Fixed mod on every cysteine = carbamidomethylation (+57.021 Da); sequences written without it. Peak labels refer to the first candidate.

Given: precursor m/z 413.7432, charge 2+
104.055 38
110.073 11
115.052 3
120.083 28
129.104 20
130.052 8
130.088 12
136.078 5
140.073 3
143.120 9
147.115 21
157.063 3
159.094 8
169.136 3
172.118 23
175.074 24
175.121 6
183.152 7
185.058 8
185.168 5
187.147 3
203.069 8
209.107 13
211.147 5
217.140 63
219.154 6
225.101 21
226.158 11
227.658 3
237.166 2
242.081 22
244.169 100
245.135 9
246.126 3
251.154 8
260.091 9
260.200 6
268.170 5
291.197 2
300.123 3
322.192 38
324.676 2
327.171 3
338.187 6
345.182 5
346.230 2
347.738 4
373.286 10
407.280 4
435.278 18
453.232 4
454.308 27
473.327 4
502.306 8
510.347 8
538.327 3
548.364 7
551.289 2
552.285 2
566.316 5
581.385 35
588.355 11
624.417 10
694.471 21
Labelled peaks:
147.115: y1
244.169: y2
454.308: y4
227.658: y4++
624.417: y6
203.069: b2
260.091: b3
129.104: y1-H2O
130.088: y1-NH3
226.158: y2-H2O
185.058: b2-H2O
242.081: b3-H2O
175.074: a2
268.170: int GIP
Leading candidate: DSGIPIPK
ID confidence: 98%
PTMs: none; Chemical formula: C37H63N9O12; Calculated mass: 825.4596 Da; Mass error: +14.8 ppm; Matched intensity: 35%; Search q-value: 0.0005; From protein: NAD(P)H-quinone oxidoreductase (MX635_01605, A0AAW8R7P2); Organism: Carnobacterium divergens
Probable second peptide in the scan: MLAHLLK (2+, m/z 413.26): b2 245.135, y2 260.200, y3 373.286, b4 453.232, y4 510.347, b5 566.316, y5 581.385, y6 694.471

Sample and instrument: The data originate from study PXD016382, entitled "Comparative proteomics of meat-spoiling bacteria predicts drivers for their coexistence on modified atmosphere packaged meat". Experimental condition: material: bacterial cells; medium: meat simulation medium; time: exponential growth phase. Digested with trypsin. Run on Q Exactive HF-X, fragmented with HCD.